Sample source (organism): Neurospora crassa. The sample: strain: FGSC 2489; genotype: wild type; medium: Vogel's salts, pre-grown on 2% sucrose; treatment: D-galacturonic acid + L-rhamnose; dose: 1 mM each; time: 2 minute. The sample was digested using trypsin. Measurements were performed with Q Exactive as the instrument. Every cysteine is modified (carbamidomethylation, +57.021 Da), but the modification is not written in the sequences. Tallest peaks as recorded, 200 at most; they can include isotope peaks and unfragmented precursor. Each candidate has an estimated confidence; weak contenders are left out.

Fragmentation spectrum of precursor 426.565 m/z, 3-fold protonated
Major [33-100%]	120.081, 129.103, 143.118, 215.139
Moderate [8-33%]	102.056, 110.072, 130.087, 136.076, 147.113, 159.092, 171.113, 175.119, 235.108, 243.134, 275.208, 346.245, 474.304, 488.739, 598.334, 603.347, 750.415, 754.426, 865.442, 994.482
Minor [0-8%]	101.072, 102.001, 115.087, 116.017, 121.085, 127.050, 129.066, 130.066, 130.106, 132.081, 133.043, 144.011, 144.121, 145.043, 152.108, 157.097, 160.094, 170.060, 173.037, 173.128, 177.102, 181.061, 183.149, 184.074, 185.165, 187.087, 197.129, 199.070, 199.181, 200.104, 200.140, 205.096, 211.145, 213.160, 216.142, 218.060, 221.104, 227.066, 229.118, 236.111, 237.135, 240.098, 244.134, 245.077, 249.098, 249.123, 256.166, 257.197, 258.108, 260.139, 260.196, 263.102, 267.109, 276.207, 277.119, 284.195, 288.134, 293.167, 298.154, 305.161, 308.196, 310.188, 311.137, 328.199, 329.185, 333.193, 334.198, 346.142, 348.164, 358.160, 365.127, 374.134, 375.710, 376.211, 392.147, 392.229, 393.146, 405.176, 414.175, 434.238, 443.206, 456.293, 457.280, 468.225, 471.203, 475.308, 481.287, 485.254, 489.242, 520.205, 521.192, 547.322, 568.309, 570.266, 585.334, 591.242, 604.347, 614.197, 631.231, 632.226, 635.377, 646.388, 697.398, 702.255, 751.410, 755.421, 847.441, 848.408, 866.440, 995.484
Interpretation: GLLEDFEQAKK [99%]
Chemical formula: C57H92N14O19 | Matched intensity: 70% | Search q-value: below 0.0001 | Protein's organism: Neurospora crassa | Observed mass: 1276.673 Da | Residues whose order the peaks leave open: G1-L2
Explained peaks: 101.072 imm. Q | 102.056 imm. E | 120.081 imm. F | 121.085 imm. F M+1 | 129.103 y1-H2O+ | 130.087 y1-NH3+ | 130.106 y1-H2O+ M+1 | 143.118 a2+ | 144.121 a2+ M+1 | 147.113 y1+ | 171.113 b2+ | 200.104 int QA | 200.140 int AK | 215.139 int LE-CO | 216.142 int LE-CO M+1 | 227.066 int ED-H2O | 235.108 int DF-CO | 236.111 int DF-CO M+1 | 240.098 int EQ-H2O | 243.134 int LE | 245.077 int ED | 249.123 int FE-CO | 257.197 y2-H2O+ | 258.108 int EQ | 263.102 int DF | 275.208 y2+ | 277.119 int FE | 284.195 b3+ | 328.199 int QAK | 346.245 y3+ | 358.160 int LED | 374.134 int EDF-H2O | 375.710 y6++ | 376.211 y6++ M+1 | 392.147 int EDF | 405.176 int FEQ | 456.293 y4-H2O+ | 457.280 y4-NH3+ | 474.304 y4+ | 475.308 y4+ M+1 | 488.739 y8-H2O++ | 489.242 y8-H2O++ M+1 | 520.205 int DFEQ | 521.192 int EDFE | 585.334 y5-H2O+ | 603.347 y5+ | 604.347 y5+ M+1 | 750.415 y6+ | 848.408 y7-NH3+ | 865.442 y7+ | 866.440 y7+ M+1 | 994.482 y8+ | 995.484 y8+ M+1